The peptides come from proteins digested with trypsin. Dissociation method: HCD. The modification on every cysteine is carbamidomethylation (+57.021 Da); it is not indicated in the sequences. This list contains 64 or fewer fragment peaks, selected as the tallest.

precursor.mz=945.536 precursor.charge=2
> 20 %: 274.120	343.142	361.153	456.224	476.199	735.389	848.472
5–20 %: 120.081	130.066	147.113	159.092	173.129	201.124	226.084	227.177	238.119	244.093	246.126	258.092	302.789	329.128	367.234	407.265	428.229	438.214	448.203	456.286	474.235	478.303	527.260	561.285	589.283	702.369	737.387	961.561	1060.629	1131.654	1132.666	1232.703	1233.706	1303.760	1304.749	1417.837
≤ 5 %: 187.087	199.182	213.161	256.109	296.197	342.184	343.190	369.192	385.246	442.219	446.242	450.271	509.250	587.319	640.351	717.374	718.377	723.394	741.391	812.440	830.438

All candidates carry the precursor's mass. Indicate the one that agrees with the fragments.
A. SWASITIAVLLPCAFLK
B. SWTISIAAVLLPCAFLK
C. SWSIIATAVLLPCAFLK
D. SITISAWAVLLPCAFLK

Best fit: C

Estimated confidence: firm
Fragment matches: [(735.39, "y6+"), (343.14, "b3-H2O+"), (274.12, "b2+"), (456.22, "b4-H2O+"), (848.47, "y7+"), (476.20, "internal PCAF"), (361.15, "b3+"), (961.56, "y8+"), (589.28, "internal PCAFL"), (329.13, "internal PCA"), (1060.63, "y9+"), (1233.71, "y11+ iso1"), (246.13, "a2+"), (1303.76, "y12+"), (258.09, "internal PC"), (1232.70, "y11+"), (201.12, "internal SI"), (478.30, "y4+"), (407.27, "y3+"), (1131.65, "y10+"), (159.09, "imm(W)"), (474.24, "b4+"), (173.13, "internal SI-CO"), (120.08, "imm(F)"), (227.18, "internal II"), (147.11, "y1+"), (830.44, "b8+"), (741.39, "b7-H2O+"), (812.44, "b8-H2O+"), (213.16, "internal VL"), (640.35, "b6-H2O+"), (256.11, "b2-H2O+"), (385.25, "internal SIIA"), (587.32, "b5+"), (199.18, "internal II-CO"), (446.24, "a4+")]